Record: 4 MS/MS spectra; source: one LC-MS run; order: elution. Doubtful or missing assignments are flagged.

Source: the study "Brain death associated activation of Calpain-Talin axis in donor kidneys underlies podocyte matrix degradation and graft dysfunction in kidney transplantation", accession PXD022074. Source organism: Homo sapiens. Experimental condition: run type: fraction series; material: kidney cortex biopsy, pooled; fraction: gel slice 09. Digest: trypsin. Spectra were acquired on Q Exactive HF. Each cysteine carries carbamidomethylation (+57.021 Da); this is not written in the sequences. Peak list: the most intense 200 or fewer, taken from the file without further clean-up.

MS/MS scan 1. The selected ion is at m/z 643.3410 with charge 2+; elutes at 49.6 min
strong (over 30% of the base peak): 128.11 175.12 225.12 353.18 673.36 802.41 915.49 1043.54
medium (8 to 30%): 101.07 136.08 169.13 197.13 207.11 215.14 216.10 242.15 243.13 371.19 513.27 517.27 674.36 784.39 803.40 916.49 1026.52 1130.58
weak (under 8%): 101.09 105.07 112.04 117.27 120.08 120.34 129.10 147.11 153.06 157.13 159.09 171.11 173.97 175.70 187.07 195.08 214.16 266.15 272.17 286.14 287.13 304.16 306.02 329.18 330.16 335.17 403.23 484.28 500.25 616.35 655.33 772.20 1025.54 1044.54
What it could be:
#1 [Acetyl]-LSQLEGVNVER [85%]
Modifications: acetylation on the N-terminus; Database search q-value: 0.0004
Peak identities:
y1 +R: 175.12
y2 +E: 304.16
y3 +V: 403.23
y4 +N: 517.27
y5 +V: 616.35
y6 +G: 673.36
y7 +E: 802.41
y8 +L: 915.49
y9 +Q: 1043.54
y10 +S: 1130.58
b2 +[Acetyl]-LS: 243.13
b3 +Q: 371.19
b4 +L: 484.28
y2-17: 287.13
y4-17: 500.25
y7-18: 784.39
y9-18: 1025.54
y9-17: 1026.52
y9-18^2+: 513.27
b2-18: 225.12
b3-18: 353.18
a1: 128.11
a2: 215.14
int(EG): 187.07
int(QL-28): 214.16
int(SQ): 216.10
int(QL): 242.15
int(EGV): 286.14
int(SQL): 329.18
immonium Q: 101.07
y6 iso1: 674.36
y7 iso1: 803.40
y8 iso1: 916.49
y9 iso1: 1044.54

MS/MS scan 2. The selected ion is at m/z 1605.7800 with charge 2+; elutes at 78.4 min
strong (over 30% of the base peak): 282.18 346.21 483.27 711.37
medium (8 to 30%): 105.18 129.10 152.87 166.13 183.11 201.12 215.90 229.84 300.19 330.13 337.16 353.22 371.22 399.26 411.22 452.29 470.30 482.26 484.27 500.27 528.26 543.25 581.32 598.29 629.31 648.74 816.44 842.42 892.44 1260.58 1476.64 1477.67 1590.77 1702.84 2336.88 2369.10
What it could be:
#1 VTVVAEENPFSMAMLLSEECFILDHGAAK selected as M+2 [90%]
Modifications: only the fixed ones; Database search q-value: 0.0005
Peak identities:
y4: 346.21
y5 +H: 483.27
y6 +D: 598.29
y7 +L: 711.37
y11: 1260.58
y15: 1702.84
b2 +VT: 201.12
b3 +V: 300.19
b4 +V: 399.26
b5 +A: 470.30
b8 +EEN: 842.42
y1-18: 129.10
b2-18: 183.11
b3-18: 282.18
b5-18: 452.29
b6-18: 581.32
int(AEE): 330.13
int(HGAA): 337.16
y5 iso1: 484.27

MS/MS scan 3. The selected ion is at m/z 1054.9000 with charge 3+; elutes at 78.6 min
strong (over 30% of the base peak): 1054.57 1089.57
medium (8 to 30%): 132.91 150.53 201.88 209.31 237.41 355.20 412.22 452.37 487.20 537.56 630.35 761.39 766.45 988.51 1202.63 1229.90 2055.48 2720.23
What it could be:
#1 QTSILPEKGVAALQNNFFITNLMDVLQR selected as M+2 [35%]
#2 QTSILPEKGVAALQNN[Deamidated]FFITNLMDVLQR selected as M+1 [15%]
#3 QTSILPEKGVAALQN[Deamidated]NFFITNLMDVLQR selected as M+1 [10%]
Peak identities, taking the likeliest candidate:
y5: 630.35
y6 +M: 761.39
y8 +NL: 988.51
y9 +T: 1089.57
y10 +I: 1202.63
b4-18: 412.22

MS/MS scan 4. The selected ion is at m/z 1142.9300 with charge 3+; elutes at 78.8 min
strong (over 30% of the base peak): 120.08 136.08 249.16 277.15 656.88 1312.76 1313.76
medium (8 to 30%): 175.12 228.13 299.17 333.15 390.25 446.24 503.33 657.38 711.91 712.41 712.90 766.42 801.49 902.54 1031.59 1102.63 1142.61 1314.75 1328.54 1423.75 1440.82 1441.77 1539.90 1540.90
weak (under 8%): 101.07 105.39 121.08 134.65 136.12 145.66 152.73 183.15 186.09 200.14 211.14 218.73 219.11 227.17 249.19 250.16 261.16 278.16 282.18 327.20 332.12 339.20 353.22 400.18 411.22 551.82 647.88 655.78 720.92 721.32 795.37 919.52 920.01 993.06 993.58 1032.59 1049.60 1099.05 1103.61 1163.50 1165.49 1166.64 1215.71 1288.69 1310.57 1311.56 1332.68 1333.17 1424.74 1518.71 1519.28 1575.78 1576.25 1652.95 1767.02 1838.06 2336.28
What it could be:
#1 YLLGNN[Deamidated]SSEDSFLFANIVQPLAETGLQLSKR selected as M+1 [40%]
#2 YLLGN[Deamidated]NSSEDSFLFANIVQPLAETGLQLSKR selected as M+1 [40%]
#3 YLLGNNSSEDSFLFANIVQPLAETGLQLSKR selected as M+2 [10%]
Peak identities, taking the likeliest candidate:
y1 +R: 175.12
y4 +LSK: 503.33
y7 +GLQ: 801.49
y8 +T: 902.54
y9 +E: 1031.59
y10 +A: 1102.63
y10^2+: 551.82
y11 +L: 1215.71
y12 +P: 1312.76
y12^2+: 656.88
y13 +Q: 1440.82
y13^2+: 720.92
y14 +V: 1539.90
y15 +I: 1652.95
y16 +N: 1767.02
y17 +A: 1838.06
y17^2+: 919.52
y18^2+ +F: 993.06
y19^2+ +L: 1049.60
y21^2+ +SF: 1166.64
y23^2+ +ED: 1288.69
b2 +YL: 277.15
b3 +L: 390.25
b12: 1328.54
y12-18^2+: 647.88
y13-18^2+: 711.91
y13-17^2+: 712.41
b11-18: 1163.50
b12-18: 1310.57
b12-17: 1311.56
a2: 249.16
int(PL-28): 183.15
int(AN): 186.09
int(NI-28): 200.14
int(PL): 211.14
int(FA): 219.11
int(LL): 227.17
int(NI): 228.13
int(FL): 261.16
int(PLA): 282.18
int(ANI): 299.17
int(NIV): 327.20
int(FAN): 333.15
int(QPL): 339.20
int(LGNN[Deamidated]): 400.18
int(LFAN): 446.24
immonium Q: 101.07
immonium F: 120.08
immonium Y: 136.08
immonium F iso1: 121.08
a2 iso1: 250.16
b2 iso1: 278.16
y12^2+ iso1: 657.38
y9 iso1: 1032.59
y12 iso1: 1313.76
y14 iso1: 1540.90